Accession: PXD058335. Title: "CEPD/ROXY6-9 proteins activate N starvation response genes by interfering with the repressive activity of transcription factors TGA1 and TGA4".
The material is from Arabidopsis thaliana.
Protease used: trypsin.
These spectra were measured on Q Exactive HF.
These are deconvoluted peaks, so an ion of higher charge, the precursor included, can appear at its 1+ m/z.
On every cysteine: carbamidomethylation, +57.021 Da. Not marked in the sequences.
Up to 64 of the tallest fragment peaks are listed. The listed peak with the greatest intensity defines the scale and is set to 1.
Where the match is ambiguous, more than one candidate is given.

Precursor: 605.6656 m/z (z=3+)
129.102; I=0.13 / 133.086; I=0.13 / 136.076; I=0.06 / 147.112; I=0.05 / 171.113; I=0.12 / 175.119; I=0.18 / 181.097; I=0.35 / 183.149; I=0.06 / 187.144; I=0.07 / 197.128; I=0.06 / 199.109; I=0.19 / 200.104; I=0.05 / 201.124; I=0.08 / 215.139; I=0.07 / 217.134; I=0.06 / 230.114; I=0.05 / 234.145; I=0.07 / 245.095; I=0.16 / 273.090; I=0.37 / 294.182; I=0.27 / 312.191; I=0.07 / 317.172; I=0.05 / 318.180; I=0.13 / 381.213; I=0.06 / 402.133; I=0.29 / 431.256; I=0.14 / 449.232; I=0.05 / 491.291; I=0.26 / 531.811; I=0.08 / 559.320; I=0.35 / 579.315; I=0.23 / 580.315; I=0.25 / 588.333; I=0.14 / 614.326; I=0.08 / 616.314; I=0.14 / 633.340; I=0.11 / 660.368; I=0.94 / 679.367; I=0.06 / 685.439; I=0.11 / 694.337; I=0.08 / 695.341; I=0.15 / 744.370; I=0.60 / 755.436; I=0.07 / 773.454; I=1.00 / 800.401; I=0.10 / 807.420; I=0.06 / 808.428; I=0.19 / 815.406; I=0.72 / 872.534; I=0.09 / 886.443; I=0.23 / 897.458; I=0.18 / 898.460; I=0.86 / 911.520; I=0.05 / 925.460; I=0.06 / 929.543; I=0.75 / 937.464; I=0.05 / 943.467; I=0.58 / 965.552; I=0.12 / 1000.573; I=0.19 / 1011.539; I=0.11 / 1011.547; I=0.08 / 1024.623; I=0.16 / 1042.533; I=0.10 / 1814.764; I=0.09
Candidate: IGIM[+15.9949]GGAQAAGVLTQIE[+14.0157]R (probable)
Mods: oxidation on M4 and methylation on E17 | Molecular formula: C77H135N23O25S | Precursor error: +1.6 ppm | Matched intensity: 52% | Measured neutral mass: 1813.975 Da
Peaks accounted for: 175.119 -> y(1), 318.180 -> y(2), 431.256 -> y(3), 559.320 -> y(4), 660.368 -> y(5), 773.454 -> y(6), 929.543 -> y(8), 1000.573 -> y(9), 171.113 -> b(2), 616.314 -> b(7), 744.370 -> b(8), 815.406 -> b(9), 886.443 -> b(10), 943.467 -> b(11), 1042.533 -> b(12), 755.436 -> y(6)-H2O, 911.520 -> y(8)-H2O, 925.460 -> b(11)-H2O, 187.144 -> internal LT-CO, 197.128 -> internal LT-H2O, 200.104 -> internal AQ, 215.139 -> internal LT, 230.114 -> internal TQ